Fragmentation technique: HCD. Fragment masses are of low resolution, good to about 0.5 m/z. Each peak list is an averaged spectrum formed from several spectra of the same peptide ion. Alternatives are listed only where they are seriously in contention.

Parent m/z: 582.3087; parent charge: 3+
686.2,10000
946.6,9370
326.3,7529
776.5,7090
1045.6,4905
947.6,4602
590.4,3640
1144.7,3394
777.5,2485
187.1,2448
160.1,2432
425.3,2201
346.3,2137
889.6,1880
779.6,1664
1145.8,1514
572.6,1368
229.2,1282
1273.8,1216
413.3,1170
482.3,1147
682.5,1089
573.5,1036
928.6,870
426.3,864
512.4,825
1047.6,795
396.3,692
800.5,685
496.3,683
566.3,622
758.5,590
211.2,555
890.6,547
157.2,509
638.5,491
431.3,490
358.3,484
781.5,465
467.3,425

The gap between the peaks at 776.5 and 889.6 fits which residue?
Gap of 113.1 observed, consistent with residue mass 113.1 for leucine or isoleucine (L/I).

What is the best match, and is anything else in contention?
TSWPEVVGLSVEDAKK
Confidence in the match: almost certain, 99%

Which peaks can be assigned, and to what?
* 346.3 = y3+
* 590.4 = y5+
* 776.5 = y7+
* 889.6 = y8+
* 946.6 = y9+
* 1045.6 = y10+
* 1144.7 = y11+
* 1273.8 = y12+
* 425.3 = y12+++
* 686.2 = y13++
* 758.5 = y7-H2O+
* 928.6 = y9-H2O+
* 781.5 = b7-H2O+
* 777.5 = y7+ isotope
* 890.6 = y8+ isotope
* 947.6 = y9+ isotope
* 1145.8 = y11+ isotope

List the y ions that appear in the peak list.
y3, y5, y7, y8, y9, y10, y11, y12 and y13.

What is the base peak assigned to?
The signal at m/z 686.2 is annotated y13++: the last 13 residues (PEVVGLSVEDAKK), charge 2+.

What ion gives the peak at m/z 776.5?
The signal at m/z 776.5 corresponds to y7+, namely the last 7 residues (SVEDAKK), charge 1+.